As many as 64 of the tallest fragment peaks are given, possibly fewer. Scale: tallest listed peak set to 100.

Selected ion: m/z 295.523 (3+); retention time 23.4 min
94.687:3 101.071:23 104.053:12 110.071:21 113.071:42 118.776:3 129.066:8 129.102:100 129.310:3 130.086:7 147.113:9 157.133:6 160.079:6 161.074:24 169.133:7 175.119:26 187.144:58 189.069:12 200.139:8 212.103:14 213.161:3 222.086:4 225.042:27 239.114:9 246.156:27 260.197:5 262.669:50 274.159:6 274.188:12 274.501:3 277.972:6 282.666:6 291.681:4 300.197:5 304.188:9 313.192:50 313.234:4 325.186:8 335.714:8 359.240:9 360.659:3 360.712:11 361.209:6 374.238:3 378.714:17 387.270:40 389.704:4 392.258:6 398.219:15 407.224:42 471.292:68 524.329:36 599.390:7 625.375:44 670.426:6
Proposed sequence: TLAKPNIK
Reliability: secure
Chemical formula: C40H73N11O11; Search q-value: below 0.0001; Source protein: Trifunctional enzyme subunit beta, mitochondrial (Hadhb, A0A8C2MCX5); Position in protein: 46-53; Protein's organism: Cricetulus griseus
Peak labels:
94.687 3 ?
101.071 23 ?
104.053 12 ?
110.071 21 ?
113.071 42 ?
118.776 3 ?
129.066 8 ?
129.102 100 y1-H2O
129.310 3 ?
130.086 7 y1-NH3
147.113 9 y1
157.133 6 ?
160.079 6 ?
161.074 24 ?
169.133 7 ?
175.119 26 ?
187.144 58 a2
189.069 12 ?
200.139 8 ?
212.103 14 ?
213.161 3 ?
222.086 4 ?
225.042 27 ?
239.114 9 ?
246.156 27 ?
260.197 5 y2
262.669 50 ?
274.159 6 ?
274.188 12 ?
274.501 3 ?
277.972 6 ?
282.666 6 ?
291.681 4 y5-NH3^2
300.197 5 y5^2
304.188 9 ?
313.192 50 b6^2
313.234 4 ?
325.186 8 internal PNI
335.714 8 y6^2
359.240 9 ?
360.659 3 ?
360.712 11 ?
361.209 6 ?
374.238 3 y3
378.714 17 ?
387.270 40 ?
389.704 4 ?
392.258 6 y7^2
398.219 15 ?
407.224 42 ?
471.292 68 y4
524.329 36 ?
599.390 7 y5
625.375 44 b6
670.426 6 y6

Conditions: Sampled organism(s): Cricetulus griseus. Conditions of this sample: strain: CHO-K1 (monoclonal antibody producing); material: cells; medium: SFM-II; treatment: 37 °C (no shift). Cleavage enzyme: trypsin. Instrument: Orbitrap Eclipse (fragmentation by HCD).